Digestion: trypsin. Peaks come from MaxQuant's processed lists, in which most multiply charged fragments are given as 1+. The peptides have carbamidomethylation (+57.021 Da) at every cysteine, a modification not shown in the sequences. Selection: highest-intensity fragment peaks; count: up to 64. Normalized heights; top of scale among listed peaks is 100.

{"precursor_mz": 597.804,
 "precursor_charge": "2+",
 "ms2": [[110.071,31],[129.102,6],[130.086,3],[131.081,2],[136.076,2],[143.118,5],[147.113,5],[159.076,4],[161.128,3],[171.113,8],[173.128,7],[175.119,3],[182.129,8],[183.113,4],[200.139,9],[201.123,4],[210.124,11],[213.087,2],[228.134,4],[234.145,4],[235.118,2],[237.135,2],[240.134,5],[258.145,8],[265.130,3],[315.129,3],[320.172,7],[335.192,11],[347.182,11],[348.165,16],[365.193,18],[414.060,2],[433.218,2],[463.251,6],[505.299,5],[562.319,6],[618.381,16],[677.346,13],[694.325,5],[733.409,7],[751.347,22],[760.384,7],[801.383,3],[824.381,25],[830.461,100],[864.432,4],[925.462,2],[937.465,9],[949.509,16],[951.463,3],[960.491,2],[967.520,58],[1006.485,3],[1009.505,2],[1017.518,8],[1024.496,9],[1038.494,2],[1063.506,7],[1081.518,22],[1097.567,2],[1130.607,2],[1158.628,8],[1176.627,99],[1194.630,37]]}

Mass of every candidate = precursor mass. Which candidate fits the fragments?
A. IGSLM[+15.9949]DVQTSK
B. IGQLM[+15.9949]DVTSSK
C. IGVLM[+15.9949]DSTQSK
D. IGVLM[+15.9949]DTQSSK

Candidate A. Compare the matched b and y ions: 12 for A, 5 for B, 6 for C and 5 for D.

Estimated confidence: 0.99
Interpreted peaks: 129.102: y1-H2O, 130.086: y1-NH3, 143.118: a2, 147.113: y1, 171.113: b2, 234.145: y2, 240.134: b3-H2O, 258.145: b3, 335.192: y3, 463.251: y4, 562.319: y5, 677.346: y6, 760.384: y7-CH4SO, 824.381: y7, 937.465: y8, 1006.485: y9-H2O, 1017.518: y10-CH4SO, 1024.496: y9, 1063.506: y10-H2O, 1081.518: y10